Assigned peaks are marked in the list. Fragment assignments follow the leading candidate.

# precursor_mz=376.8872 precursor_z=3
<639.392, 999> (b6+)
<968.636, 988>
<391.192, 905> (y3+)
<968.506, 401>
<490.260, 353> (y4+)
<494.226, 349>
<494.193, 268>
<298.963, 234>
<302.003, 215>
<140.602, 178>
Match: GVRPTKVESR (confidence 0.60)

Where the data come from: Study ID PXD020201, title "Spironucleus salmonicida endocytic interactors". The sample was prepared from Spironucleus salmonicida. Conditions of this sample: extract: native anti-HA co-immunoprecipitation eluate. The proteins underwent trypsin digestion. Acquisition was done on Orbitrap Fusion Lumos.